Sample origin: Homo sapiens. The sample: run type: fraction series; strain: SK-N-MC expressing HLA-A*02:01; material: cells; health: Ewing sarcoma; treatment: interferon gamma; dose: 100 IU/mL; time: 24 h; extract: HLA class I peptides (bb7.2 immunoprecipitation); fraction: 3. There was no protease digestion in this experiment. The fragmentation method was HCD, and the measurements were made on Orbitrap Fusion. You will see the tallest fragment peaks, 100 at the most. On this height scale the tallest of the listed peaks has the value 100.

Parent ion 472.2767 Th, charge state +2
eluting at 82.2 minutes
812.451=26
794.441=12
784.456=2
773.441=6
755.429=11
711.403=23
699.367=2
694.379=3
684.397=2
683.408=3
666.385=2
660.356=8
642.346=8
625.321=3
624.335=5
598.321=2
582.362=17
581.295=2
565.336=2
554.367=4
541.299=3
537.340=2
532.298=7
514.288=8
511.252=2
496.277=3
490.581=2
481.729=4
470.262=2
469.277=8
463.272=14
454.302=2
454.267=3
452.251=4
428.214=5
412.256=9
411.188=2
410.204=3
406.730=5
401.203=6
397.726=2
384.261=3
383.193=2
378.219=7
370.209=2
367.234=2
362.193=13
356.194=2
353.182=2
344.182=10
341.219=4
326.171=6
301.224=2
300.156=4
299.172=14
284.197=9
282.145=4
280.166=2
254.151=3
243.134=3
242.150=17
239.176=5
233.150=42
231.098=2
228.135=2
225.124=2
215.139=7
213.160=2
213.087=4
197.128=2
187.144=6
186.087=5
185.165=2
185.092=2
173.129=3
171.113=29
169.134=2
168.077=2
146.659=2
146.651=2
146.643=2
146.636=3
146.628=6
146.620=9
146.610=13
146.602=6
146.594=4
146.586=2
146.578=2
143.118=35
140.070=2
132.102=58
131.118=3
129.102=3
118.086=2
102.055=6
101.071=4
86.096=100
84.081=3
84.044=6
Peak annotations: y1+ 132.102, y2+ 233.150, y3+ 362.193, y5+ 532.298, y6+ 660.356, y7+ 773.441, b2+ 171.113, b3+ 284.197, b4+ 412.256, b5+ 469.277, b6+ 582.362, b7+ 711.403, b8+ 812.451, y2-H2O+ 215.139, y3-H2O+ 344.182, y5-H2O+ 514.288, y6-H2O+ 642.346, y7-H2O+ 755.429, b5-NH3+ 452.251, b6-NH3+ 565.336, b7-NH3+ 694.379, b8-H2O+ 794.441, a2+ 143.118, a4+ 384.261, a6+ 554.367, a7+ 683.408, a8+ 784.456, prec-H2O++ 463.272, VI-CO internal 185.165, QG internal 186.087, ET-H2O internal 213.087, VI internal 213.160, LE-H2O internal 225.124, ET internal 231.098, IQ internal 242.150, LE internal 243.134, GLE-H2O internal 282.145, IQG internal 299.172, GLE internal 300.156, VIQ internal 341.219, GLET internal 401.203, QGLE internal 428.214, E-H2O immonium 84.044, L/I immonium 86.096, Q immonium 101.071, E immonium 102.055
Candidates, best first:
1) AVIQGLETL	0.99
PTMs: none | Matched intensity: 77% | Bond coverage: 7 of 8 | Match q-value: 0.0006 | From protein: Kinesin light chain 2 (KLC2, Q9H0B6) | Location: 23-31 | Measured neutral mass: 942.539 Da | Order taken from the database: A1-V2